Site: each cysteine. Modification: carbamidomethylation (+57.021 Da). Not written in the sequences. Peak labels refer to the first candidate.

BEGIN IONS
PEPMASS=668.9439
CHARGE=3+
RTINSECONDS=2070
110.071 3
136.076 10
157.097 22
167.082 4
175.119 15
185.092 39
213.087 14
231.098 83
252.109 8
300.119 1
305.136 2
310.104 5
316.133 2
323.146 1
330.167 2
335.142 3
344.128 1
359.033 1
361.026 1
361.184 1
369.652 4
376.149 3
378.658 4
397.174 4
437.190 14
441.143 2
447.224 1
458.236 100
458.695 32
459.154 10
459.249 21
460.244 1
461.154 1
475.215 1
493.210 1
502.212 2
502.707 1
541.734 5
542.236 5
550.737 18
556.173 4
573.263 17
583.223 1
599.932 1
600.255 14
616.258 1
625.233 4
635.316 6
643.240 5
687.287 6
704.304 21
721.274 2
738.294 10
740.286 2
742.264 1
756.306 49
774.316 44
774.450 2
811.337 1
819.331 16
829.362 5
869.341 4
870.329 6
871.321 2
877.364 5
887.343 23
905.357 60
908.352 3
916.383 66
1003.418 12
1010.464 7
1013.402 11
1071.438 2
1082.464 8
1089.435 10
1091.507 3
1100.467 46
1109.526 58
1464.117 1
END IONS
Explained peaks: 175.119 (y1), 361.184 (y3), 458.236 (y4), 573.263 (y5), 704.304 (y6), 819.331 (y7), 916.383 (y8), 458.695 (y8++), 1003.418 (y9), 502.212 (y9++), 1100.467 (y10), 550.737 (y10++), 616.258 (y11++), 877.364 (y16++), 252.109 (b2), 323.146 (b3), 437.190 (b4), 600.255 (b5), 687.287 (b6), 774.316 (b7), 905.357 (b8), 1089.435 (b10), 493.210 (y9-H2O++), 1082.464 (y10-H2O), 541.734 (y10-H2O++), 305.136 (b3-H2O), 583.223 (b5-NH3), 335.142 (b6-H2O++), 756.306 (b7-H2O), 378.658 (b7-H2O++), 887.343 (b8-H2O), 1071.438 (b10-H2O), 157.097 (int PS-CO), 167.082 (int PS-H2O), 185.092 (int PS), 213.087 (int PD), 300.119 (int SPD), 316.133 (int SMP), 344.128 (int PDM), 397.174 (int PSPD), 459.154 (int PDMD), 643.240 (int PSPDMD), 110.071 (imm. H), 136.076 (imm. Y), 542.236 (y10-H2O++ iso1)
First choice: HNANYSSMPSPDMDPADR
Probability correct: 99%
Modifications: none; Chemical formula: C81H121N25O31S2; Monoisotopic mass: 2003.8102 Da; Error: -0.2 ppm; Intensity explained: 74%; Backbone bonds with an ion: 15 of 17; Source protein: Rho GTPase-activating protein 44 (ARHGAP44, Q17R89); Measured neutral mass: 2003.810 Da; Stretches of unproven order: H1-N2, A16-D17

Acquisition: Species: Homo sapiens. Dissociation method: HCD.